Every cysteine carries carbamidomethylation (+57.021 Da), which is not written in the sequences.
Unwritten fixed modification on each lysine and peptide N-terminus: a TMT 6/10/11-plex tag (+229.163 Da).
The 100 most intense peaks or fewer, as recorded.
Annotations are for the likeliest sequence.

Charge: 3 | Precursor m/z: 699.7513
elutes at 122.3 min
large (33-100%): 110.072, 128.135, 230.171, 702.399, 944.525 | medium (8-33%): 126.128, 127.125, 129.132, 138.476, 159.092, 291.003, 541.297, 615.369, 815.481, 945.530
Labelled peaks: b5 = 615.369, b6 = 702.399, b7 = 815.481, b8 = 944.525, b9²⁺ = 541.297, immonium H = 110.072, whole tag = 230.171, tag reporter = 126.128, tag reporter = 127.125, tag reporter = 128.135, tag reporter = 129.132, b8 iso1 = 945.530
Top candidate: GALSGSLEHLILGLMK (0.90)
Chemical formula: C89[13C]8H167N21[15N]2O25S
Error: -5.4 ppm
Intensity explained: 93%
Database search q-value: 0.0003
Protein match: Annexin (anxa2b, A8E5G1)
Residues: 88-103
Precursor neutral mass: 2096.232 Da
Residues whose order the peaks leave open: G1-G5, L10-K16

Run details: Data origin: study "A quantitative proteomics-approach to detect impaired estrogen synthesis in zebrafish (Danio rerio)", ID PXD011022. Organism(s): Danio rerio. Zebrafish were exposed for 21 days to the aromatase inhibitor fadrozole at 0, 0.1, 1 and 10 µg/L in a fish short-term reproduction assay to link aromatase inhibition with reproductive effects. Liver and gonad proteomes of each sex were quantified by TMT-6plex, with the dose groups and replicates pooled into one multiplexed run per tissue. Sample conditions: material: liver; time: 21 days exposure. Proteolytic enzyme: trypsin. Analysis was carried out on Q Exactive.